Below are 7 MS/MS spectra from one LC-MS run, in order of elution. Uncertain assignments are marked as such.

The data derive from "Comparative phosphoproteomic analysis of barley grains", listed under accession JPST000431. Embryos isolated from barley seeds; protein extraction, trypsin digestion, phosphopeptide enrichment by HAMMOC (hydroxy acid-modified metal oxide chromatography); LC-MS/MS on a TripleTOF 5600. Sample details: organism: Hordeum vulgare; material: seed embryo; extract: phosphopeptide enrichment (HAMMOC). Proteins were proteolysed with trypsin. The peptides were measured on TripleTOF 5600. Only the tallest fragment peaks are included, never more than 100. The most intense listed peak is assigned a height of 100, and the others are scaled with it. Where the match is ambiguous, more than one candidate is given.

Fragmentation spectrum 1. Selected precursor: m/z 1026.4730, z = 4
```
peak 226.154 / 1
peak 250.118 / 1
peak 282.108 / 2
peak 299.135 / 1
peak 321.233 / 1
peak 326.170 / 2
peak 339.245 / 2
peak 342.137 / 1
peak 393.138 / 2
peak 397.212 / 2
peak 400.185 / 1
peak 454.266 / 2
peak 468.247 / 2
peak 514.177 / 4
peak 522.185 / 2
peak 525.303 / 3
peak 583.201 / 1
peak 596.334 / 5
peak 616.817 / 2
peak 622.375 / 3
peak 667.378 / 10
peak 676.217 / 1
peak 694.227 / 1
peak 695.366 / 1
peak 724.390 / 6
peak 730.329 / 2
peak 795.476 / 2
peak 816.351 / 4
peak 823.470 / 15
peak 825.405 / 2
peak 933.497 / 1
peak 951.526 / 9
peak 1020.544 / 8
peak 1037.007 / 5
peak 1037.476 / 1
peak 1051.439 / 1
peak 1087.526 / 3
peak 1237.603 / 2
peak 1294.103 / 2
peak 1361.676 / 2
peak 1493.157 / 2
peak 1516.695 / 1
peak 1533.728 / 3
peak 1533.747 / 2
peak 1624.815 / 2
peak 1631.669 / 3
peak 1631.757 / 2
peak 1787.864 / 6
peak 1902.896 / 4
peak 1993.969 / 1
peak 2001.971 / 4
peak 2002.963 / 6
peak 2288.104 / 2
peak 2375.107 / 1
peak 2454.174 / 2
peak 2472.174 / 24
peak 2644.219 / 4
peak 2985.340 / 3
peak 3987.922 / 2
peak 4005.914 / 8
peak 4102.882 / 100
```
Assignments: none made
Peptide call: none found
Observed mass: 4101.863 Da

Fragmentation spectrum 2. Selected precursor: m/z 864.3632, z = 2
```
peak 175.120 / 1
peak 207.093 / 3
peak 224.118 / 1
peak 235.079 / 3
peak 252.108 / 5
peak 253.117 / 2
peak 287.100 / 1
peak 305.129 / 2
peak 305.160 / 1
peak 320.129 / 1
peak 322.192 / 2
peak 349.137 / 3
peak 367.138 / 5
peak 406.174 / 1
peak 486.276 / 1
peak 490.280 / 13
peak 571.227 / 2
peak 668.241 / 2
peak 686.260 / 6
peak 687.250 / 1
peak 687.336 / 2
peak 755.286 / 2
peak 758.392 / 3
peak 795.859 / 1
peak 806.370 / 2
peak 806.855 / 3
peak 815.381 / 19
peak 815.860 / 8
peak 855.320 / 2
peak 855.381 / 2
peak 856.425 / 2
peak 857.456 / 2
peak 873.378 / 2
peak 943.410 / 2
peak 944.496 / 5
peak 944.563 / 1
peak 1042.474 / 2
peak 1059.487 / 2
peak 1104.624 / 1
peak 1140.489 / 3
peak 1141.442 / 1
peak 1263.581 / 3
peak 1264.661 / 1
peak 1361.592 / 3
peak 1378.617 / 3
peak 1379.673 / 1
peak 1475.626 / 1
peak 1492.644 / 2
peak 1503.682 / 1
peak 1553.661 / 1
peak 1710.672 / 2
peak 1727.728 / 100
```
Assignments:
* 175.120 = y1
* 224.118 = a2
* 235.079 = b2-NH3
* 252.108 = b2
* 287.100 = NDG internal
* 305.160 = y2-NH3
* 322.192 = y2
* 367.138 = b3
* 490.280 = y4
* 571.227 = b5
* 686.260 = b6
* 755.286 = b7-H2O
* 758.392 = y7-H3PO4
* 815.381 = precursor-H3PO4 2+
* 855.320 = b8-NH3
* 857.456 = y8-H3PO4
* 944.496 = y9-H3PO4
* 1042.474 = y9
* 1140.489 = b11-H3PO4
* 1361.592 = y12
* 1727.728 = precursor
Peptide call: HNDGFDSVAQS[+79.9663]PAFR
Confidence in the match: 99%
Not ruled out: none found
PTMs: phosphorylation on S11
Share of listed intensity explained: 74%
Observed mass: 1726.712 Da
Residues the ladder does not order: H1-N2, G4-F5, S7-S11, P12-A13

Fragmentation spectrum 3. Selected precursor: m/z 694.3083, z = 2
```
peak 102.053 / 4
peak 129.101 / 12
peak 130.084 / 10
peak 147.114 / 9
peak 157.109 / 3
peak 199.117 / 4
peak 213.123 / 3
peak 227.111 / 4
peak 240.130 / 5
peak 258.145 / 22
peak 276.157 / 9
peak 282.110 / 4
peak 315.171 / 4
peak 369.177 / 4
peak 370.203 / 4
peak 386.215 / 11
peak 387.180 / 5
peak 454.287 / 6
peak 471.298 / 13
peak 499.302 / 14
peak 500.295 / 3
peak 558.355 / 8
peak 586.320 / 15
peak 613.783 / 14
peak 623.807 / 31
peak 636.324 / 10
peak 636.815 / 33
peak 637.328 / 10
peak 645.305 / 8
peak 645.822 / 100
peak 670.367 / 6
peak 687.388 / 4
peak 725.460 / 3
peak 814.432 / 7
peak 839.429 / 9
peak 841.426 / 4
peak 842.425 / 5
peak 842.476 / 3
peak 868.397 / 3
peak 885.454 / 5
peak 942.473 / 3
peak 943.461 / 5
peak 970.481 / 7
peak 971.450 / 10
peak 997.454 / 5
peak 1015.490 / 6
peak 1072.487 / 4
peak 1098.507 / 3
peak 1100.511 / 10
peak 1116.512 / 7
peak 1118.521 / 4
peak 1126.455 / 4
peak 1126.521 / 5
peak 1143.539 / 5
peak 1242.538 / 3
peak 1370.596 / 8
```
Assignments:
* 130.084 = y1-NH3
* 147.114 = y1
* 227.111 = b2-NH3
* 258.145 = y2-H2O
* 276.157 = y2
* 386.215 = b4
* 499.302 = b5
* 670.367 = b7-NH3
* 687.388 = b7
* 885.454 = b9-H3PO4
* 1126.455 = y10-H2O
* 1143.539 = b11-H3PO4
Peptide call: RSAALSTS[+79.9663]EEEK
Confidence in the match: 80%
Not ruled out: RSAALS[+79.9663]TSEEEK - 15%; RSAALST[+79.9663]SEEEK - 5%
Observed mass: 1386.602 Da

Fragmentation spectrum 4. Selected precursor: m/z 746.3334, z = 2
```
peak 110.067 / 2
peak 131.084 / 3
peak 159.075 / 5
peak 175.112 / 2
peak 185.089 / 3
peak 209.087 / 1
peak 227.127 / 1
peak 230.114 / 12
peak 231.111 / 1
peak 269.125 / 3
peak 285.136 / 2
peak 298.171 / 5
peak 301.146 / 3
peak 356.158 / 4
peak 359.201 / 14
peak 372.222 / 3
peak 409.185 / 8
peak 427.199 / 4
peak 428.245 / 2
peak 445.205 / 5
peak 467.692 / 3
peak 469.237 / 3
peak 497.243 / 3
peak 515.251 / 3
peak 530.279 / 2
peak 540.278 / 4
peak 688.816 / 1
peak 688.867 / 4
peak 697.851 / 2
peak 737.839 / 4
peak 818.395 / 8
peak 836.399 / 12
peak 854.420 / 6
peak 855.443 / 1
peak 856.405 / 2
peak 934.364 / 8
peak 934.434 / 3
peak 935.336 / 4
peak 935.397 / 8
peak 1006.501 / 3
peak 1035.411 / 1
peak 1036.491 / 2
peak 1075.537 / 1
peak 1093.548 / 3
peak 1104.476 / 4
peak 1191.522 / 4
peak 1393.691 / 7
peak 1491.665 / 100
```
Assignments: none made
Peptide call: none found
Observed mass: 1490.652 Da

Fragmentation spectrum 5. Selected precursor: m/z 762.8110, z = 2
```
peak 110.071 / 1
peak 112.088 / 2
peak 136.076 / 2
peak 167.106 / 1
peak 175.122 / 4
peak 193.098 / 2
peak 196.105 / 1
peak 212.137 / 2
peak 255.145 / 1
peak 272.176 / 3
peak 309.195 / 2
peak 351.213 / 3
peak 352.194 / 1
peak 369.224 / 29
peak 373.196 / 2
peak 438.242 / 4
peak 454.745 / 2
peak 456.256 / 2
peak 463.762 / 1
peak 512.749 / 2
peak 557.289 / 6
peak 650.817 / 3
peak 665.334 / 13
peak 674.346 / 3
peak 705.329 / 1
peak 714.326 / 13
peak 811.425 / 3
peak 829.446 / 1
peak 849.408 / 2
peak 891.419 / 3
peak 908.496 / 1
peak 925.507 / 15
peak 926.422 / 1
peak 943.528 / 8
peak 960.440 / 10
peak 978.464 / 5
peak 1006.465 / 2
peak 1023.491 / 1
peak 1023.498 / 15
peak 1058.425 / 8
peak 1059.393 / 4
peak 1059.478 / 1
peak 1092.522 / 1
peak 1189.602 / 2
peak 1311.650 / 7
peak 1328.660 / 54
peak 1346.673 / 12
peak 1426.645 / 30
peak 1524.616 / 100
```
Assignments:
* 110.071 = imm. H
* 112.088 = imm. R-NH3
* 136.076 = imm. Y
* 175.122 = y1
* 193.098 = a2
* 255.145 = y2-NH3
* 272.176 = y2
* 351.213 = y3-H2O
* 352.194 = y3-NH3
* 369.224 = y3
* 438.242 = y4-H3PO4
* 891.419 = b9-H3PO4
* 925.507 = y8-H3PO4
* 926.422 = y7
* 1006.465 = y8-NH3
* 1023.491 = y8
* 1058.425 = b10-H3PO4
* 1092.522 = y9-H3PO4
* 1524.616 = precursor
Peptide call: GYGGS[+79.9663]PPHRS[+79.9663]PPR
Confidence in the match: 95%
Not ruled out: none found
PTMs: phosphorylation on S5 and phosphorylation on S10
Share of listed intensity explained: 47%
Observed mass: 1523.607 Da
Residues the ladder does not order: G1-S5, P7-S10

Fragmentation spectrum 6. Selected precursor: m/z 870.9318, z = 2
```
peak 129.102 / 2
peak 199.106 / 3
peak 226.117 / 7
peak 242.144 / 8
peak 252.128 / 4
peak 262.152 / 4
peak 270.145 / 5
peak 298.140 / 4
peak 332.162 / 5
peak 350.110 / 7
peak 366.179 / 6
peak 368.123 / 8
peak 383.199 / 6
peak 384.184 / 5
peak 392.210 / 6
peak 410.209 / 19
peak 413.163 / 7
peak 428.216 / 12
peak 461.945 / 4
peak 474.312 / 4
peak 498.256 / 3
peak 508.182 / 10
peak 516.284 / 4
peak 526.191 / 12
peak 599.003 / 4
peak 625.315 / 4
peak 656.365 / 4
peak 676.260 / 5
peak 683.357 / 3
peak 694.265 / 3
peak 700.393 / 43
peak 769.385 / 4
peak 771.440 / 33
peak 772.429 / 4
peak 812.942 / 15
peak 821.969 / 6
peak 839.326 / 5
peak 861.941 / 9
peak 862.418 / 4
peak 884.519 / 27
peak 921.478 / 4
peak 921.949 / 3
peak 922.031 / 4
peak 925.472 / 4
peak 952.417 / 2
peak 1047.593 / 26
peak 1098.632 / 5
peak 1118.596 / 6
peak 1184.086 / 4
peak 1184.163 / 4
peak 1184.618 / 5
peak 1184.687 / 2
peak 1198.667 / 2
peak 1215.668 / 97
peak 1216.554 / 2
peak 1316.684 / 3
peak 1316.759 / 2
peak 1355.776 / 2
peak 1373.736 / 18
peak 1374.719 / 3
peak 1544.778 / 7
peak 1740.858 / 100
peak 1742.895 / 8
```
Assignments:
* 199.106 = TP internal
* 262.152 = y2
* 270.145 = b3-H3PO4
* 298.140 = APE internal
* 332.162 = PAY internal
* 350.110 = b3-H2O
* 368.123 = b3
* 428.216 = b5-H3PO4
* 474.312 = y4
* 508.182 = b5-H2O
* 516.284 = PAYIA internal
* 526.191 = b5
* 676.260 = b7-H2O
* 700.393 = y6
* 771.440 = y7
* 839.326 = b8-H2O
* 861.941 = precursor-H2O 2+
* 862.418 = precursor-NH3 2+
* 884.519 = y8
* 952.417 = b9-H2O
* 1047.593 = y9
* 1198.667 = y11-NH3
* 1215.668 = y11
* 1373.736 = y13
* 1740.858 = precursor
Peptide call: S[+79.9663]TVGTPAYIAPEVLSR
Confidence in the match: 80%
Not ruled out: ST[+79.9663]VGTPAYIAPEVLSR - 15%
Observed mass: 1739.849 Da

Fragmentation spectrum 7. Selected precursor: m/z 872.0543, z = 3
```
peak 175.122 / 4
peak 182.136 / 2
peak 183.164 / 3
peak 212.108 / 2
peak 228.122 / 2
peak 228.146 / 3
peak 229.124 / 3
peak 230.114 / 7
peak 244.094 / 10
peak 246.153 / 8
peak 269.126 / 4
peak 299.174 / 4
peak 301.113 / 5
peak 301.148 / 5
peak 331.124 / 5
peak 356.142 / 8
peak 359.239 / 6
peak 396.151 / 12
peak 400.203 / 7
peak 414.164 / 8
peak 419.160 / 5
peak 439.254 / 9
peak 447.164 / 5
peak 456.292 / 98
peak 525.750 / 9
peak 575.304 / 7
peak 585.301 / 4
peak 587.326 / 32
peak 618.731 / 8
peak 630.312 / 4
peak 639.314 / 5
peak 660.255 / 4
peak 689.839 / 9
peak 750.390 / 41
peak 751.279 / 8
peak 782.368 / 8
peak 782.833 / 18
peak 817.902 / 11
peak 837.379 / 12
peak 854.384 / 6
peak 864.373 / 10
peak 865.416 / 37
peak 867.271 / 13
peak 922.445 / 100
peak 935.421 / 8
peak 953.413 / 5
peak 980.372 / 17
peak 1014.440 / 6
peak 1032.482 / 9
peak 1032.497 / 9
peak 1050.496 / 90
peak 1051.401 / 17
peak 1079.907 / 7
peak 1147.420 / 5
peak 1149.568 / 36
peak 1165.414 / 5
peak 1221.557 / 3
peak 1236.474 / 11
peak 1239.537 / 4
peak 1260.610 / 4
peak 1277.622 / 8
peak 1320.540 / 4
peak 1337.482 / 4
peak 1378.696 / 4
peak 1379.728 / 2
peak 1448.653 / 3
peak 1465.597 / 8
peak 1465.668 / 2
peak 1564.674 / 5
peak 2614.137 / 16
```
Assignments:
* 175.122 = y1
* 228.146 = y2-H2O
* 230.114 = TQ internal
* 244.094 = b3
* 246.153 = y2
* 301.113 = QGD internal
* 301.148 = ATQ internal
* 331.124 = b4
* 356.142 = PEE internal
* 359.239 = y3
* 414.164 = b5-H3PO4
* 456.292 = y4
* 525.750 = y9 2+
* 587.326 = y5
* 630.312 = y11-H2O 2+
* 639.314 = y11 2+
* 689.839 = y12 2+
* 750.390 = y6
* 782.368 = y14 2+
* 817.902 = y15 2+
* 865.416 = y7
* 867.271 = b8
* 922.445 = y8
* 953.413 = b10-H3PO4
* 980.372 = b9
* 1032.497 = y9-H2O
* 1050.496 = y9
* 1051.401 = b10
* 1147.420 = b11-H2O
* 1149.568 = y10
* 1236.474 = b12
* 1239.537 = b13-H3PO4
* 1260.610 = y11-NH3
* 1277.622 = y11
* 1378.696 = y12
* 1465.597 = b14
* 1564.674 = b15
* 2614.137 = precursor
Peptide call: AGDST[+79.9663]PEELANATQVQGDYMPIAR
Confidence in the match: 95%
Not ruled out: none found
PTMs: phosphorylation on T5
Share of listed intensity explained: 78%
Observed mass: 2613.141 Da
Residues the ladder does not order: A1-D3, T5-E8, N11-A12